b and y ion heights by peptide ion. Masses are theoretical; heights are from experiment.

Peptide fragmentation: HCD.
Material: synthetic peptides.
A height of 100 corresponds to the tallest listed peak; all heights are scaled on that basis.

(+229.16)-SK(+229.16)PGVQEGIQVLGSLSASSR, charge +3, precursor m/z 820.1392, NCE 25
175.119 3 y1
337.734 10 b2^2+
349.183 3 y3
420.220 3 y4
464.305 10 b5^2+
507.252 13 y5
528.334 13 b6^2+
552.804 7 y11^2+
592.856 30 b7^2+
620.336 7 y6
621.366 20 b8^2+
674.460 10 b2
677.908 53 b9^2+
707.368 10 y7
741.938 60 b10^2+
764.390 73 y8
766.407 17 y15^2+
791.472 100 b11^2+
815.942 7 y16^2+
848.014 80 b12^2+
876.525 20 b13^2+
877.474 57 y9
892.979 7 y18^2+
920.041 10 b14^2+
976.542 33 y10
1020.099 7 b16^2+
1055.617 7 b17^2+
1104.601 33 y11
1142.649 3 b19^2+
1274.706 10 y13
1354.809 7 b9
1403.749 7 y14

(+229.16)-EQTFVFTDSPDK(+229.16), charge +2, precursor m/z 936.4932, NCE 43
359.213 87 b1
376.276 100 y1
446.235 2 y6^2+
487.271 58 b2
491.303 6 y2
588.319 55 b3
675.387 25 y4
735.387 38 b4
790.414 4 y5
834.456 16 b5
891.462 4 y6
981.524 3 b6
1038.531 3 y7
1197.599 3 b8

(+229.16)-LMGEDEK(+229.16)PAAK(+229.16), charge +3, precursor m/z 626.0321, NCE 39
308.205 2 y4^2+
343.254 57 b1
376.276 30 y1
447.313 22 y2
474.295 21 b2
486.834 33 y5^2+
518.350 12 y3
531.316 7 b3
551.355 58 y6^2+
608.869 10 y7^2+
615.403 100 y4
631.347 31 b7^2+
660.359 11 b4
673.390 2 y8^2+
679.873 3 b8^2+
701.901 18 y9^2+
715.392 7 b9^2+
750.910 5 b10^2+
767.421 24 y10^2+
775.386 45 b5
904.428 13 b6
972.661 1 y5
1216.730 1 y7
1261.686 1 b7

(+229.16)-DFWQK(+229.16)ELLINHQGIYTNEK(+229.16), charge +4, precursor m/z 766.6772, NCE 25
376.276 20 y1
619.361 40 y3
671.044 80 b12^3+
690.051 60 b13^3+
720.409 40 y4
727.746 100 b14^3+
782.100 40 b15^3+
816.482 20 b9^2+
873.503 20 b10^2+
883.472 80 y5
942.033 20 b11^2+
1053.578 40 y7

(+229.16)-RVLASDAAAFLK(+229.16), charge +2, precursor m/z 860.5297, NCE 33
376.276 61 y1
386.271 31 b1
485.340 4 b2
489.360 22 y2
507.301 4 b8^2+
542.819 8 b9^2+
616.353 9 b10^2+
636.428 14 y3
669.461 3 b4
707.465 12 y4
756.493 4 b5
849.540 70 y6
871.520 100 b6
942.557 4 b7
1051.599 7 y8
1084.631 7 b9
1122.636 5 y9
1231.700 8 b10
1235.720 6 y10
1334.788 10 y11
1344.784 10 b11

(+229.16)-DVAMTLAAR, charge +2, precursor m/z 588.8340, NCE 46
175.119 87 y1
246.156 10 y2
317.193 10 y3
345.197 82 b1
430.277 9 y4
444.266 45 b2
515.303 100 b3
531.325 7 y5
646.343 67 b4
662.365 7 y6
733.403 11 y7
747.391 48 b5
832.471 35 y8
860.475 6 b6
931.512 2 b7

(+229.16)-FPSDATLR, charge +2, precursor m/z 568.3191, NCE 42
175.119 89 y1
288.203 7 y2
377.239 66 b1
389.251 9 y3
460.288 100 y4
561.323 8 b3
575.315 5 y5
662.347 8 y6
676.350 76 b4
747.387 24 b5
759.400 66 y7
848.435 20 b6

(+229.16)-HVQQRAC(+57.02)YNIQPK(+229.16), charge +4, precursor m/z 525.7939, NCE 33
237.168 12 y2^2+
297.682 2 b3^2+
367.229 3 b1
370.533 4 b7^3+
376.276 11 y1
424.887 3 b8^3+
439.762 2 b5^2+
462.901 30 b9^3+
466.298 2 b2
473.328 100 y2
500.596 7 b10^3+
555.295 11 b7^2+
601.387 4 y3
636.827 14 b8^2+
693.849 100 b9^2+
750.391 22 b10^2+
814.420 4 b11^2+

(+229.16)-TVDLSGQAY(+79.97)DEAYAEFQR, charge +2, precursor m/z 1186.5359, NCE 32
175.119 22 y1
303.178 6 y2
331.218 29 b1
430.286 24 b2
450.246 26 y3
545.313 100 b3
579.289 17 y4
650.326 18 y5
658.397 27 b4
745.429 20 b5
802.451 7 b6
813.389 9 y6
884.426 17 y7
930.509 18 b7
1001.547 8 b8
1013.469 39 y8
1244.576 4 b9
1359.603 17 b10
1442.562 9 y11
1488.646 5 b11
1559.683 6 b12
1627.642 10 y13
1714.674 13 y14
1827.759 13 y15
1942.786 4 y16

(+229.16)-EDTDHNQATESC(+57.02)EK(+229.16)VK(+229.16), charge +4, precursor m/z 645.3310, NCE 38
359.213 4 b1
376.276 17 y1
414.190 58 b5^2+
416.805 12 y3^2+
471.212 78 b6^2+
474.240 22 b2
475.344 9 y2
481.326 7 y4^2+
535.241 50 b7^2+
561.341 17 y5^2+
570.760 18 b8^2+
575.287 4 b3
604.857 49 y6^2+
621.283 3 b9^2+
630.337 10 y12^3+
669.379 37 y7^2+
685.805 2 b10^2+
690.314 100 b4
702.361 4 y14^3+
719.902 98 y8^2+
755.421 80 y9^2+
819.450 31 y10^2+
827.373 16 b5
832.602 2 y3
876.472 18 y11^2+
941.416 3 b6

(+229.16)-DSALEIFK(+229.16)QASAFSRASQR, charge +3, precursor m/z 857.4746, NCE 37
175.119 100 y1
303.178 13 y2
345.197 68 b1
390.210 11 y3
432.229 23 b2
461.247 21 y4
503.266 34 b3
505.262 6 y9^2+
540.781 6 y10^2+
604.810 9 y11^2+
616.350 30 b4
617.348 11 y5
681.905 43 b8^2+
704.380 9 y6
745.393 64 b5
745.935 36 b9^2+
781.453 30 b10^2+
783.439 13 y12^2+
824.969 21 b11^2+
856.973 51 y13^2+
858.477 57 b6
860.488 13 b12^2+
913.515 30 y14^2+
922.485 4 y8
934.022 6 b13^2+
977.538 6 b14^2+
978.037 13 y15^2+
1005.545 9 b7
1009.517 11 y9
1034.579 19 y16^2+
1055.589 9 b15^2+
1070.097 17 y17^2+
1080.554 6 y10
1113.613 49 y18^2+
1198.652 64 b18^2+

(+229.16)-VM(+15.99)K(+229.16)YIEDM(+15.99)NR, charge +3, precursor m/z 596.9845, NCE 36
175.119 75 y1
289.162 22 y2
329.239 50 b1
417.270 19 b3^2+
436.197 69 y3
476.274 6 b2
498.801 28 b4^2+
551.224 11 y4
555.343 31 b5^2+
619.865 25 b6^2+
657.340 11 y8^2+
677.378 100 b7^2+
680.267 8 y5
750.896 6 b8^2+
793.351 6 y6
807.917 8 b9^2+
956.414 6 y7